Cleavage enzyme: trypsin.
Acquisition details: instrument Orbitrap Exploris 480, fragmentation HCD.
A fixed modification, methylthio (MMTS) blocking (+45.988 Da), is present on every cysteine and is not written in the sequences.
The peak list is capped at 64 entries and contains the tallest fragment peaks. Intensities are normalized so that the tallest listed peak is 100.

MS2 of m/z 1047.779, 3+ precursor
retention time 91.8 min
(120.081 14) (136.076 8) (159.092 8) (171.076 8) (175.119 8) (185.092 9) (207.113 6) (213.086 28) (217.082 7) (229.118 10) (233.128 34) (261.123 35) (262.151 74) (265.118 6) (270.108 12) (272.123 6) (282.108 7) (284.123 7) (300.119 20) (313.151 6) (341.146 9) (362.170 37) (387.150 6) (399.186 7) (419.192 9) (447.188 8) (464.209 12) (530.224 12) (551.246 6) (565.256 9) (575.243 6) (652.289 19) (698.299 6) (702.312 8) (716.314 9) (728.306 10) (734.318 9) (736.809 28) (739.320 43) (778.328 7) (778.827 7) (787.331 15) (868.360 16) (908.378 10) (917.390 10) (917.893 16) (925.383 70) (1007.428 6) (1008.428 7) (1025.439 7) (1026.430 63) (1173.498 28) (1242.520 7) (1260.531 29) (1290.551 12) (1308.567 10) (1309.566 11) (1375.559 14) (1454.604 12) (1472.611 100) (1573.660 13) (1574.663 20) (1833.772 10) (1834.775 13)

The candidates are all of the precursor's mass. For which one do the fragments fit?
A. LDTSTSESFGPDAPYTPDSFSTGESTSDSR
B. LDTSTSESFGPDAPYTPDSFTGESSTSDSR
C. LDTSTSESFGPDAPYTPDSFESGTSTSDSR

The answer is B. Ion types: b and y; matched: 19 for A, 22 for B and 19 for C.

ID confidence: confident
Fragment assignments: 120.081: imm. F, 136.076: imm. Y, 175.119: y1, 185.092: int. PD-CO, 213.086: int. PD, 217.082: int. DT, 229.118: b2, 233.128: int. PY-CO, 261.123: int. PY, 262.151: y2, 265.118: int. YT, 270.108: int. GPD, 282.108: int. PDS-H2O, 284.123: int. PDA, 300.119: int. PDS, 341.146: int. GPDA, 362.170: int. PYT, 399.186: b4-H2O, 447.188: int. DAPY, 464.209: y4, 565.256: y5, 652.289: y6, 716.314: b7-H2O, 734.318: b7, 736.809: y14 2+, 739.320: y7, 778.328: y15-H2O 2+, 778.827: y15-H2O 2+ iso1, 787.331: y15 2+, 868.360: y8, 908.378: y17-H2O 2+, 917.390: y17 2+, 917.893: y17 2+ iso1, 925.383: y9, 1007.428: b10-H2O, 1008.428: y10-H2O, 1025.439: b10, 1026.430: y10, 1173.498: y11, 1242.520: y12-H2O, 1260.531: y12, 1290.551: b13-H2O, 1308.567: b13, 1309.566: b13 iso1, 1375.559: y13, 1454.604: y14-H2O, 1472.611: y14, 1573.660: y15, 1574.663: y15 iso1, 1833.772: y17, 1834.775: y17 iso1